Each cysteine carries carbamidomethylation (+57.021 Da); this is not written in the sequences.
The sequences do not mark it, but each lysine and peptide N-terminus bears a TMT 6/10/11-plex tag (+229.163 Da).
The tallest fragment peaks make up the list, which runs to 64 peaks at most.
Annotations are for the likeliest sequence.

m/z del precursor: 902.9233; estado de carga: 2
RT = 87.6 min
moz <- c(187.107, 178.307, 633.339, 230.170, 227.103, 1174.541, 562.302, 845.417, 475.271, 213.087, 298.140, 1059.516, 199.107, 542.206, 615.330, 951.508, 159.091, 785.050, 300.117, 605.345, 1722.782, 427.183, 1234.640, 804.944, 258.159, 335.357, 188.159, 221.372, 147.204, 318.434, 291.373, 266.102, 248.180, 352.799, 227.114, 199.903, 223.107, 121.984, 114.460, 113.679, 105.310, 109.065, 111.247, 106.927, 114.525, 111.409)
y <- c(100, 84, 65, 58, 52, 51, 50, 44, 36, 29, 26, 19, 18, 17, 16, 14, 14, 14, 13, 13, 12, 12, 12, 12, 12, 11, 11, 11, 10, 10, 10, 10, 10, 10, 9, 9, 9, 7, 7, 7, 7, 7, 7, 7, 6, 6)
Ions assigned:
m/z 187.107: y2
m/z 633.339: b5
m/z 230.170: tag ion
m/z 1174.541: b10
m/z 562.302: b4
m/z 845.417: b7
m/z 475.271: b3
m/z 298.140: PEA internal
m/z 1059.516: b9
m/z 542.206: PDVDD internal
m/z 615.330: b5-H2O
m/z 605.345: a5
m/z 427.183: PDVD internal
Possible peptides:
1) SSASAPDVDDPEAFPA	good
Error: -2.5 ppm
Backbone bonds with an ion: 7 of 15
Organism: Mus musculus
Neutral mass: 1803.832 Da
Specificity: one end was not made by the enzyme
Stretches of unproven order: S1-A3, P6-D7, V8-D9, P11-F14, P15-A16

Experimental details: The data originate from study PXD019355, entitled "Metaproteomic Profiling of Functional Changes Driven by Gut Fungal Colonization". The sample analysed here came from Mus musculus. Proteins were proteolysed with trypsin. Measured on Orbitrap Fusion Lumos (HCD).